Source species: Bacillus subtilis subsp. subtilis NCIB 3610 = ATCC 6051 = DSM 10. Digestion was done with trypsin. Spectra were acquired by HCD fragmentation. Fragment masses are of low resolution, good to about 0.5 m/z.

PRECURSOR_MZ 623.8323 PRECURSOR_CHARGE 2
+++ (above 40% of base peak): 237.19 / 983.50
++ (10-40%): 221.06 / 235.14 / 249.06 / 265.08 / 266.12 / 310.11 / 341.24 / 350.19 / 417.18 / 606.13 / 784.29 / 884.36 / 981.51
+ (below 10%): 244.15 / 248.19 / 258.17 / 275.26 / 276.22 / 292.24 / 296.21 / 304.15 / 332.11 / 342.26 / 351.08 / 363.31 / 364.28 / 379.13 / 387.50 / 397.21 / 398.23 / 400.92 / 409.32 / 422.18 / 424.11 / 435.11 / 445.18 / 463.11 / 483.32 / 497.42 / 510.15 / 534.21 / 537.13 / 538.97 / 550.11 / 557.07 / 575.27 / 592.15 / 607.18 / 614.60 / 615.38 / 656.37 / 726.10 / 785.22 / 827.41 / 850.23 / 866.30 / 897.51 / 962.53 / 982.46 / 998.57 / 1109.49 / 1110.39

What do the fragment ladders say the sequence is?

The neutral mass calculated from the precursor m/z 623.8323 and charge 2+ is 1245.650 Da.

y ions in order from the C-terminus, measured from water plus a proton (19.018):
y2 275.26: +256.24 = a mass that would fit K/Q + K/Q
y3 422.18: +146.92 = F
y(n) 784.29: +362.11 = an unresolved gap
y(n) 897.51: +113.22 = L/I
y(n) 998.57: +101.06 = T
How far from the last y ion to MH+? 248.09 = a gap consistent with F + T, or M(+15.99) + T

b series, N-terminal residue first, counted from a proton (1.007):
b2 249.06: +248.05 = a gap consistent with F + T, or M(+15.99) + T
b3 350.19: +101.13 = T
b4 463.11: +112.92 = L/I
b5 534.21: +71.10 = A

Across the two ladders, b 534.21 to the complement of y 422.18: 291.27 = a gap consistent with C(+57.02) + M, or K/Q + Y

Reading, N- to C-terminus: (248.05 Da)TLA(291.27 Da)F(256.24 Da) (unresolved stretches are given as masses). I and L are not distinguished.

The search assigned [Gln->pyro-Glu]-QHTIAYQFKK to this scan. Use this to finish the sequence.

- [Gln->pyro-Glu]-QH: calculated 248.091, observed 248.05
- YQ: calculated 291.122, observed 291.27
- KK: calculated 256.190, observed 256.24
The whole peptide comes to 1245.651 Da, against 1245.650 measured.

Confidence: 0.99
Peak annotations:
- a2, 221.06
- b2, 249.06
- y2-NH3, 258.17
- y2, 275.26
- b3-H2O, 332.11
- b3, 350.19
- b3 13C, 351.08
- y3, 422.18
- a4, 435.11
- b4-H2O, 445.18
- b4, 463.11
- b5, 534.21
- y6, 784.29
- y6 13C, 785.22
- y7, 897.51
- y8-NH3, 981.51
- y8-NH3 13C, 982.46
- y8, 998.57